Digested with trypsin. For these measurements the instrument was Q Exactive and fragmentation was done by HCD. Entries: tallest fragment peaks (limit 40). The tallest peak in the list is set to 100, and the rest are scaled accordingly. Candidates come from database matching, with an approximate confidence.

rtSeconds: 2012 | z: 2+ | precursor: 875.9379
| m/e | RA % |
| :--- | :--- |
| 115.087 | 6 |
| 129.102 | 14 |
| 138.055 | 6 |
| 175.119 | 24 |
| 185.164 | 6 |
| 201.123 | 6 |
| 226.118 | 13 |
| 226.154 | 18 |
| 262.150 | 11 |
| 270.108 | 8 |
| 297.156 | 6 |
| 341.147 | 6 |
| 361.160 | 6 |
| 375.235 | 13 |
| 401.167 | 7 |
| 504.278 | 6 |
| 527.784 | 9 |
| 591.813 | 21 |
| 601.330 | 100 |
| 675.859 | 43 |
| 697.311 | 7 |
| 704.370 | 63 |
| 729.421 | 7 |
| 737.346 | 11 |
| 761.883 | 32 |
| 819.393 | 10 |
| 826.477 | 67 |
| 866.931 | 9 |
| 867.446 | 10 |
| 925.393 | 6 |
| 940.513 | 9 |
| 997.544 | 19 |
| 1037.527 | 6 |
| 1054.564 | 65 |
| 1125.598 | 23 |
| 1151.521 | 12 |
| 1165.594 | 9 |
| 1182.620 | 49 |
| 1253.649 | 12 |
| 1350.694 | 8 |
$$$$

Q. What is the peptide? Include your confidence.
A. LDDGPAGAGGNPKPELSR
Probability correct: 99%

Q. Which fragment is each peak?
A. y1 (175.12) | a2 (201.12) | internal-GPA (226.12) | internal-PK (226.15) | y2 (262.15) | internal-DGP (270.11) | internal-PAGA (297.16) | internal-DGPA (341.15) | y3 (375.24) | b4 (401.17) | y4 (504.28) | y10^2+ (527.78) | y12^2+ (591.81) | y5 (601.33) | y14^2+ (675.86) | b8 (697.31) | y15^2+ (704.37) | y6 (729.42) | y16^2+ (761.88) | y17^2+ (819.39) | y7 (826.48) | p-18^2+ (866.93) | b11 (925.39) | y8 (940.51) | y9 (997.54) | y10-17 (1037.53) | y10 (1054.56) | y11 (1125.60) | y12-17 (1165.59) | y12 (1182.62) | y13 (1253.65)